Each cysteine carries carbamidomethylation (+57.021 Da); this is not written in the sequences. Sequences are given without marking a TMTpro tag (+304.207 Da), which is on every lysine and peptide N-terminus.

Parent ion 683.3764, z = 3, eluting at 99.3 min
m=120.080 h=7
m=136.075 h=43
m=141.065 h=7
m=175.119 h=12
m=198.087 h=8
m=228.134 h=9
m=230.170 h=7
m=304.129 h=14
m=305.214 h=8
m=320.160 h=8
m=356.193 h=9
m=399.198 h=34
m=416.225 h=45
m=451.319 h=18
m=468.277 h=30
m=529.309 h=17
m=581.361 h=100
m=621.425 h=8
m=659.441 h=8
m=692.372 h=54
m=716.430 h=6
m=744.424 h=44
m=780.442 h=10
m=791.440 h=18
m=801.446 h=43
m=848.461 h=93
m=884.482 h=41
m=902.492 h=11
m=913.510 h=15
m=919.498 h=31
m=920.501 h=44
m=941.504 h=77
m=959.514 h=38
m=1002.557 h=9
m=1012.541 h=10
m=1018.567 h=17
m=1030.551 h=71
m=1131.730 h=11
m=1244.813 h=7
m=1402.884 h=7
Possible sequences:
1) YLYGTGAVAGVYLPGSR (confidence 99%)
Backbone bonds with an ion: 14 of 16
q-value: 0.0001
Measured neutral mass: 2047.107 Da
Order taken from the database: P14-S16
Ions assigned:
  136.075 imm Y
  175.119 y1
  228.134 int GAV
  305.214 intact tag
  320.160 int GVY
  399.198 y4-NH3
  416.225 y4
  468.277 b1
  529.309 y5
  581.361 b2
  692.372 y6
  716.430 a3
  744.424 b3
  791.440 y7
  801.446 b4
  848.461 y8
  884.482 b5-H2O
  902.492 b5
  919.498 y9
  941.504 b6-H2O
  959.514 b6
  1002.557 a7
  1012.541 b7-H2O
  1018.567 y10
  1030.551 b7

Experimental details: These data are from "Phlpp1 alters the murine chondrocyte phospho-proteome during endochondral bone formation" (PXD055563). The sample derives from Mus musculus. The sample: material: chondrocytes; extract: total protein (unenriched); fraction: 04. Digestion enzyme: trypsin. The experiment used Orbitrap Fusion Lumos as its mass spectrometer.